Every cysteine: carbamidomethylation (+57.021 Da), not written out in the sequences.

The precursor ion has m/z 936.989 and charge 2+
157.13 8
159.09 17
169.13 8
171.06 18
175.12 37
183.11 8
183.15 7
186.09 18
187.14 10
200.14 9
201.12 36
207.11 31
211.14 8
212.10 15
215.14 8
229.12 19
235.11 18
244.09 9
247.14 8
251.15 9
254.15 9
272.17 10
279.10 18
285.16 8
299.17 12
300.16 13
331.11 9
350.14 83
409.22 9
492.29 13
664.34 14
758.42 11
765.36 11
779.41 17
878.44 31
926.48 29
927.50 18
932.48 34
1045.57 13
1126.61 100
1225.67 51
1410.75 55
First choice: AYDLGQVSLFTWAFVR
Posterior probability: 0.99
Mods: none; Theoretical neutral mass: 1871.9570 Da; Bond coverage: 8 of 15; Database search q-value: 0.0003; Measured neutral mass: 1871.963 Da; Residues the ladder does not order: A1-Y2, G5-Q6, S8-L9, F10-W12, A13-V15
Annotation: 159.09 [immonium W], 175.12 [y1], 183.11 [int. SL-H2O], 186.09 [int. GQ], 201.12 [int. SL], 207.11 [a2], 229.12 [int. DL], 235.11 [b2], 247.14 [int. FV], 279.10 [int. YD], 285.16 [int. GQV], 299.17 [int. LGQ], 350.14 [b3], 492.29 [y4], 926.48 [y7], 1126.61 [y9], 1225.67 [y10], 1410.75 [y12]

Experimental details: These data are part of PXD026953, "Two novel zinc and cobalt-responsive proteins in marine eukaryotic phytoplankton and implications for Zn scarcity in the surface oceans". Sample conditions: organism: Thalassiosira pseudonana; strain: CCMP1335; material: whole cells; treatment: cobalt added (no zinc); time: log phase; medium: EDTA-buffered trace metal seawater medium. Protease for the digest: trypsin. Note that the instrument was Q Exactive.